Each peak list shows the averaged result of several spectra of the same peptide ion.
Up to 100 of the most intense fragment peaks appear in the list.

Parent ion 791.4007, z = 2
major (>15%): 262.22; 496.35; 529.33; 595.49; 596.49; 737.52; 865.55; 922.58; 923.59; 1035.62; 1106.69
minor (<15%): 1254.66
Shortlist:
1. TVQM[Oxidation]ALGQAAVYADK (confident)
Modified residues: oxidation on M4
Elemental formula: C68H112N18O23S
Intensity explained: 93%
Order taken from the database: T1-M4, Y12-A13, D14-K15
Fragment annotation:
  922.58 y9
  496.35 y4
  923.59 y9 13C
  1035.62 y10
  737.52 y7
  1106.69 y11
  595.49 y5
  262.22 y2
  529.33 b5-H2O
  865.55 y8

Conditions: The origin of the sample is Zea mays. The fragmentation method was HCD. Low-resolution MS/MS; allow 0.5 m/z on fragment masses.